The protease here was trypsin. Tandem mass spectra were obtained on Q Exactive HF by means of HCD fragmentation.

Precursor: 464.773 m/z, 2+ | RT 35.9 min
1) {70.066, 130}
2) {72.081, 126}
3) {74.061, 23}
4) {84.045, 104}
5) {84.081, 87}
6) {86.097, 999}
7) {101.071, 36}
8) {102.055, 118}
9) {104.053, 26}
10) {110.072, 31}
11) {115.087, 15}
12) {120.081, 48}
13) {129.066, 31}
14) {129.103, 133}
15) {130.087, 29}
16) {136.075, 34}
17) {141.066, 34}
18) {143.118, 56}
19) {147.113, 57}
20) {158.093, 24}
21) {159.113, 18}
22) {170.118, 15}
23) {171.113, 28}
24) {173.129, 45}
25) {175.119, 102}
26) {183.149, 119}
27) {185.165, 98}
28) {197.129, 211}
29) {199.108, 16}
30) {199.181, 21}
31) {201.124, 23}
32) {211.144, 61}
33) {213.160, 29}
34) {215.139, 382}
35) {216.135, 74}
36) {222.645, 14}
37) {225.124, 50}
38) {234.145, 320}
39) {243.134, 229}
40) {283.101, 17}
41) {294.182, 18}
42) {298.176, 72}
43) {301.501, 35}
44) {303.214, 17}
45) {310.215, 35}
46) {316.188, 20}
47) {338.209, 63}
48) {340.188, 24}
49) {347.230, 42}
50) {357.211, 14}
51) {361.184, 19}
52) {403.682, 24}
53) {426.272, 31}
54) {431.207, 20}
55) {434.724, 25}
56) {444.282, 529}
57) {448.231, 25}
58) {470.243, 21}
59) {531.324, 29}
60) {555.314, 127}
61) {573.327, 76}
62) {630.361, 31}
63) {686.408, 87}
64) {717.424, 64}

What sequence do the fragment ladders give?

Taking the precursor at m/z 464.773 with its charge of 2+, we get a neutral mass of 927.531 Da.

y series, C-terminal residue first, counted from water plus a proton (19.018):
y1 147.113: +128.095 = K
y2 234.145: +87.032 = S
y3 347.230: +113.085 = L/I
y4 444.282: +97.052 = P
y5 573.327: +129.045 = E
y6 686.408: +113.081 = L/I
The gap from the last y ion to the whole peptide (MH+) is 242.13, which corresponds to possibly E + L/I, or K + N (order not shown)

The steps fix [242.13]LEPLSK, where a mass stands for residues that they leave open. L = Leu or Ile.

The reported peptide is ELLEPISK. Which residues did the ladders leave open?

The gap of 242.13 is EL, calculated 242.127.
The peptide's calculated mass is 927.528 Da.

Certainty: confident, 99%
Ion assignments:
70.066: immonium P
84.045: immonium E-18
84.081: immonium K-17
86.097: immonium L/I
102.055: a1
129.103: y1-18
130.087: y1-17
147.113: y1
173.129: int IS-28
183.149: int PI-28
201.124: int IS
211.144: int PI
215.139: a2
216.135: y2-18
222.645: y4(2+)
225.124: b2-18
234.145: y2
243.134: b2
298.176: int PIS
338.209: b3-18
340.188: int LEP
347.230: y3
426.272: y4-18
444.282: y4
555.314: y5-18
573.327: y5
686.408: y6